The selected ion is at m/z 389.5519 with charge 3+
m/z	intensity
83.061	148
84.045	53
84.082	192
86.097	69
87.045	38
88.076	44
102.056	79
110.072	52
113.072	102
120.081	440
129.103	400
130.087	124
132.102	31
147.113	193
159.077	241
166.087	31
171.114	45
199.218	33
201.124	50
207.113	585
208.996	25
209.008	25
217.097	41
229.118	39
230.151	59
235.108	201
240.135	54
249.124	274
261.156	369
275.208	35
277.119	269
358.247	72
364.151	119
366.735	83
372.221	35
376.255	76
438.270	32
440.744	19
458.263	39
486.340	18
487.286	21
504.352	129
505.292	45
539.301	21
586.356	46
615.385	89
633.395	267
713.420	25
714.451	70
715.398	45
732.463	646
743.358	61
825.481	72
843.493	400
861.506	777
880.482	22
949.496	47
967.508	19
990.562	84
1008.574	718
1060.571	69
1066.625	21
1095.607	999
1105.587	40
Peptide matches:
1) ASFEVEKTKK, firm
PTMs: none
Formula: C52H87N13O17
Monoisotopic mass: 1165.6343 Da
Error: -0.4 ppm
Bonds covered: 9 of 9
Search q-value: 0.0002
Source protein: Protein LZIC (LZIC, Q8WZA0)
Protein's organism: Homo sapiens
Residues whose order the peaks leave open: none
Matched peaks: 84.045 [E-H2O immonium], 84.082 [K-NH3 immonium], 102.056 [E immonium], 120.081 [F immonium], 129.103 [y1-H2O], 130.087 [y1-NH3], 147.113 [y1], 159.077 [b2], 201.124 [internal-EV-CO], 207.113 [internal-SF-CO], 217.097 [internal-SF-H2O], 229.118 [internal-EV], 230.151 [internal-KT], 235.108 [internal-SF], 249.124 [internal-FE-CO], 275.208 [y2], 277.119 [internal-FE], 358.247 [y3-H2O], 364.151 [internal-SFE], 366.735 [y6^2], 376.255 [y3], 458.263 [internal-VEKT], 486.340 [y4-H2O], 487.286 [internal-EKTK], 504.352 [y4], 539.301 [y9-H2O^2], 615.385 [y5-H2O], 633.395 [y5], 714.451 [y6-H2O], 732.463 [y6], 843.493 [y7-H2O], 861.506 [y7], 990.562 [y8-H2O], 1008.574 [y8], 1095.607 [y9]

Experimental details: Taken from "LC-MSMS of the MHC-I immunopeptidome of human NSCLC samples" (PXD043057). Source organism: Homo sapiens. The sample: material: lung tumor tissue; clinical group: non-small cell lung carcinoma; extract: MHC class I immunoprecipitation (W6/32), eluted peptides. Digestion: none; peptides measured without protease treatment. Data acquired on orbitrap.